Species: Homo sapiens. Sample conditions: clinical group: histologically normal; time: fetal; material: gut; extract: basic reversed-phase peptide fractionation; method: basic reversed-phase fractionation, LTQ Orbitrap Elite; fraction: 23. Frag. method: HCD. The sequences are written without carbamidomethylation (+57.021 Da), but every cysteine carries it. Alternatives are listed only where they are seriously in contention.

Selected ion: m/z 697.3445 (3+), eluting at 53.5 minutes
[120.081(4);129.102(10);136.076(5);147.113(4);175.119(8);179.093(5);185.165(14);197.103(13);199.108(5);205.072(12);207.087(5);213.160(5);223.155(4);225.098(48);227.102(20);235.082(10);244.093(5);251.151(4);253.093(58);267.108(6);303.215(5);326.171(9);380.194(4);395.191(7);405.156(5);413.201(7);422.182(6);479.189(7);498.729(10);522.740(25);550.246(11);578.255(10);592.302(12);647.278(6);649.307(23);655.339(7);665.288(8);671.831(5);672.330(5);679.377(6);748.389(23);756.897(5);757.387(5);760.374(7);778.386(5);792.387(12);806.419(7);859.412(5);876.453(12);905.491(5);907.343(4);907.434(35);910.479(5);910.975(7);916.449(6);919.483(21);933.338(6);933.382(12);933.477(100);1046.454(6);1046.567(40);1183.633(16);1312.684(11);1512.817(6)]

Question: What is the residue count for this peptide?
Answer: Length: 18 residues.

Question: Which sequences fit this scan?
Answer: SHPEVN[Deamidated]IEHLGQVVQCSR (confident, 99%)

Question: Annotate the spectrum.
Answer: y1+ (175.119), a2+ (197.103), internal PE-CO (199.108), b2-H2O+ (207.087), internal HL-CO (223.155), b2+ (225.098), internal PE (227.102), internal HL (251.151), y4-NH3++ (267.108), internal PEV (326.171), internal IEH (380.194), y3-NH3+ (405.156), y3+ (422.182), b9++ (522.740), y4+ (550.246), y10++ (592.302), b6-H2O+ (647.278), y5+ (649.307), b6+ (665.288), b12++ (671.831), b12++ M+1 (672.330), y6+ (748.389), b7-H2O+ (760.374), b7+ (778.386), y7-NH3+ (859.412), y7+ (876.453), y16++ (933.477)

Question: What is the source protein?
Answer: Mucin-5AC (MUC5AC, P98088), residues 4680 to 4697.

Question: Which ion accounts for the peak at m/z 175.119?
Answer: At m/z 175.119: y1+, corresponding to the last residue (R), charge 1+.

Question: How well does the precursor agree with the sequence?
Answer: Expected m/z 697.3410; deviation +5.1 ppm.